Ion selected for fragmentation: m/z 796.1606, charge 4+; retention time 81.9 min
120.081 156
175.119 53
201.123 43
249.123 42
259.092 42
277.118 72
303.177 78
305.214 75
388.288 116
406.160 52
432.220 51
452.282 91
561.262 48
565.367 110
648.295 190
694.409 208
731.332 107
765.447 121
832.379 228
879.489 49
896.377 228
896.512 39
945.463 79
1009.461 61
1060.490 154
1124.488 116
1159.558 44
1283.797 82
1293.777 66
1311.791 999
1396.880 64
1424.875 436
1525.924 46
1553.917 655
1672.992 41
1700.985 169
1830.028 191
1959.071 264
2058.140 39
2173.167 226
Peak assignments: 120.081 is immonium F, 175.119 is y1, 249.123 is int EF-CO, 259.092 is int EE, 277.118 is int EF, 303.177 is y2, 305.214 is intact tag, 406.160 is int EFE, 432.220 is y3, 452.282 is b1, 561.262 is y4, 565.367 is b2, 648.295 is y5, 694.409 is b3, 731.332 is y6-CH4SO, 765.447 is b4, 832.379 is y7-CH4SO, 879.489 is b5, 896.377 is y7, 945.463 is y8-CH4SO, 1009.461 is y8, 1060.490 is y9-CH4SO, 1124.488 is y9, 1159.558 is y10-CH4SO, 1283.797 is a6, 1293.777 is b6-H2O, 1311.791 is b6, 1396.880 is a7, 1424.875 is b7, 1525.924 is a8, 1553.917 is b8, 1672.992 is a9, 1700.985 is b9, 1830.028 is b10, 1959.071 is b11, 2058.140 is b12, 2173.167 is b13
ID: (tmtpro)-FLEANK(tmtpro)IEFEEVDITM(ox)SEEQR (99%)
Molecular formula: C127[13C]14H223N29[15N]4O47S | Mass error: -0.4 ppm | Intensity explained: 97% | Protein match: SH3 domain binding glutamate-rich protein like 2 (Sh3bgrl2, A0ABK0LV52) | Location: 26-46 | Neutral mass: 3180.613 Da

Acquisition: Taxon: Rattus norvegicus. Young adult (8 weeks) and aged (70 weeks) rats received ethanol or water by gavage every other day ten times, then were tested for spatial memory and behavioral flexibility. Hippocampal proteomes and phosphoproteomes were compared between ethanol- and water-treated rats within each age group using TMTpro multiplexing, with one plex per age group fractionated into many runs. Sample details: material: hippocampus; time: aged (70 weeks old at start); tmt mix: ethanol gavage and water gavage rats; fraction: 23. Protease: trypsin. Instrument for these spectra: Q Exactive HF.